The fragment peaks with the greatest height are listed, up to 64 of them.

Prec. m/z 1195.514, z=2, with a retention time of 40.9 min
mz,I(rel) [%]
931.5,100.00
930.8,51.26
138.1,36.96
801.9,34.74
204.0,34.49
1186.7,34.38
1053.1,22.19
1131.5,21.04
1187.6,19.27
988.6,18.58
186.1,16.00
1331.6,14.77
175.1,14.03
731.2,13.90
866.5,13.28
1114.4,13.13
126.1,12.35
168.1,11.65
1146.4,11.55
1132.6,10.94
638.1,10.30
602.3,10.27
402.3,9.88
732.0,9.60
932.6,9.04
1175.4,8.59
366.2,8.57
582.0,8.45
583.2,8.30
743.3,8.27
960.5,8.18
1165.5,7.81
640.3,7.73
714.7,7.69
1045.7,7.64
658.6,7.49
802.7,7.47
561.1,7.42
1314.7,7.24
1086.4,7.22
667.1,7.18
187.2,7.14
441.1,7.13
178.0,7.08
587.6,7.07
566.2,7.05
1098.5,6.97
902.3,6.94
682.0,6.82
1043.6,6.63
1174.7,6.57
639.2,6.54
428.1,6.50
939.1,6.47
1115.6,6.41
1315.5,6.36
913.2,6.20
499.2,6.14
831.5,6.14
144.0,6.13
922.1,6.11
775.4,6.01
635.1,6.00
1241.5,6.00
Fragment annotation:
mz,ion
931.5,y8+
930.8,y17++
801.9,y15++
1186.7,precursor-H2O++
1053.1,y19++
1131.5,y10+
988.6,y18++
1331.6,y12+
175.1,y1+
866.5,y16++
1114.4,y10-NH3+
1132.6,y10+ isotope
602.3,y5+
402.3,y3+
932.6,y8+ isotope
1314.7,y12-NH3+
902.3,a9+
1043.6,y9-NH3+
1115.6,y10-NH3+ isotope
1315.5,y12-NH3+ isotope
1241.5,b12-H2O+
Peptide matches:
#1 VGEEDEEAAEAEAEAEEAERAR (confidence 99%)
Molecular formula: C94H148N28O45
Intensity explained: 50%
Bond coverage: 11 of 21
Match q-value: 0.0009
From protein: Neurosecretory protein VGF (VGF, O15240)
Species: Homo sapiens
Measured neutral mass: 2389.013 Da

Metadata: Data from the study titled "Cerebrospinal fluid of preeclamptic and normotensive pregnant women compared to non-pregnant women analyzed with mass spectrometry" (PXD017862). Organism: Homo sapiens. Sample conditions: material: cerebrospinal fluid. Cleaved with trypsin. MS instrument: Orbitrap Fusion Lumos | fragmentation: HCD. Low-resolution MS/MS; allow 0.5 m/z on fragment masses.